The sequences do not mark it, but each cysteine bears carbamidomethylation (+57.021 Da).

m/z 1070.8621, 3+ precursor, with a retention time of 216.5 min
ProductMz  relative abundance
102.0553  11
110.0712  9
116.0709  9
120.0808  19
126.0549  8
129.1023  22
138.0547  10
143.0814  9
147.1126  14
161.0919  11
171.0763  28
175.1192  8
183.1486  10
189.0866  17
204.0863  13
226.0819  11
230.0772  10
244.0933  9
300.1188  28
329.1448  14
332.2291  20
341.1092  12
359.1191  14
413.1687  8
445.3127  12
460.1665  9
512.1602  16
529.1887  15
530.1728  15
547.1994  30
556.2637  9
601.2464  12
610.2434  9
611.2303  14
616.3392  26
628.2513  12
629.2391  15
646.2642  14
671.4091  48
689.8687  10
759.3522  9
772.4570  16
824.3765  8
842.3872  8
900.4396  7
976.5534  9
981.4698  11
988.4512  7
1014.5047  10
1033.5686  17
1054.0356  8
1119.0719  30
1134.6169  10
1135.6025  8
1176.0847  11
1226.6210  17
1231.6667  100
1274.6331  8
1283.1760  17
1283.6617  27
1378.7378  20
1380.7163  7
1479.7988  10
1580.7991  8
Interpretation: STENDVLTNPISEETTTFPTGGFTPEIGKK
How sure: almost certain
Modified residues: none | Calculated monoisotopic mass: 3209.5616 Da | Error: +0.9 ppm | Intensity explained: 74% | Bonds covered: 17 of 29 | Taxon: Homo sapiens | Residues the ladder does not order: S1-T2, E3-D5, P10-T16, G22-F23, P25-E26, G28-K29
Matched peaks:
- 147.1126: y1
- 332.2291: y3
- 445.3127: y4
- 671.4091: y6
- 772.4570: y7
- 976.5534: y9
- 1033.5686: y10
- 1134.6169: y11
- 1231.6667: y12
- 616.3392: y12 2+
- 1378.7378: y13
- 689.8687: y13 2+
- 1479.7988: y14
- 1119.0719: y21 2+
- 1176.0847: y22 2+
- 1226.6210: y23 2+
- 189.0866: b2
- 547.1994: b5
- 646.2642: b6
- 759.3522: b7
- 129.1023: y1-H2O
- 1274.6331: y24-NH3 2+
- 171.0763: b2-H2O
- 300.1188: b3-H2O
- 529.1887: b5-H2O
- 530.1728: b5-NH3
- 628.2513: b6-H2O
- 629.2391: b6-NH3
- 842.3872: b8-H2O
- 161.0919: a2
- 226.0819: int. EN-H2O
- 230.0772: int. ND
- 244.0933: int. EN
- 329.1448: int. NDV
- 341.1092: int. END-H2O
- 359.1191: int. END
- 460.1665: int. TEND
- 556.2637: int. PISEE
- 102.0553: immonium E
- 120.0808: immonium F

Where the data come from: The biological material was derived from Homo sapiens. The sample: material: ejaculated spermatozoa. These are HCD spectra.